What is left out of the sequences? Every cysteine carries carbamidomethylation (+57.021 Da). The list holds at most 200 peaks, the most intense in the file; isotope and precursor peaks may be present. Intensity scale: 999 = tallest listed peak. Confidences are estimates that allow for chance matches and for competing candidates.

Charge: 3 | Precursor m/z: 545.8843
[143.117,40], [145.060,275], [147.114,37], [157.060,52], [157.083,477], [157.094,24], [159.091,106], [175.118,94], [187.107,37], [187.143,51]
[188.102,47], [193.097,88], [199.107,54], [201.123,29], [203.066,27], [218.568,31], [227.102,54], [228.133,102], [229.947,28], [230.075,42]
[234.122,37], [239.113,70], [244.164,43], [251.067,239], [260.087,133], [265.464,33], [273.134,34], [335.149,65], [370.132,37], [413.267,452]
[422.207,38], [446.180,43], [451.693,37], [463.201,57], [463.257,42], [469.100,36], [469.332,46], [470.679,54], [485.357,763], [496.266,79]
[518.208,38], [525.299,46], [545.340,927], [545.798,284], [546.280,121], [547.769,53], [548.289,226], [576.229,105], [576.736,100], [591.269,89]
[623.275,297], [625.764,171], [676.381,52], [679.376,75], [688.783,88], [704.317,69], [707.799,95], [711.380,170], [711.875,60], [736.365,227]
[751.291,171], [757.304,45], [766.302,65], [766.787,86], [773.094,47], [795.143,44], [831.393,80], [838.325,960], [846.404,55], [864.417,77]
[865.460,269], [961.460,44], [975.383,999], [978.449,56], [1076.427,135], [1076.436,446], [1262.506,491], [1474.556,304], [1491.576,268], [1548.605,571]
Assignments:
- 145.060: b2+
- 159.091: imm(W)
- 175.118: y1+
- 230.075: int. DN
- 239.113: int. TH
- 260.087: b3+
- 335.149: y2+
- 446.180: y3-NH3+
- 463.201: y3+
- 591.269: y4+
- 688.783: y10++
- 751.291: y5+
- 766.302: y12-NH3++
- 838.325: y6+
- 975.383: y7+
- 1076.436: y8+
- 1262.506: y9+
- 1474.556: y11-NH3+
- 1491.576: y11+
- 1548.605: y12+
What it could be:
  SGDNWTHSCQQCR | near certain, 99%
Formula: C63H94N24O24S2; Precursor error: -0.2 ppm; Matched intensity: 43%; Bond coverage: 12 of 12; Source protein: Protein kinase C-binding protein NELL1 (NELL1, Q92832); Taxon: Homo sapiens; Observed mass: 1634.631 Da

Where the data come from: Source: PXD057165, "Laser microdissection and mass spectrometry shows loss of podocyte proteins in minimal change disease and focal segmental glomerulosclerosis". Origin (species): Homo sapiens. Sample conditions: material: kidney glomeruli (laser-microdissected, FFPE biopsy); clinical group: membranous nephropathy. The digest was prepared with trypsin. Run on Q Exactive.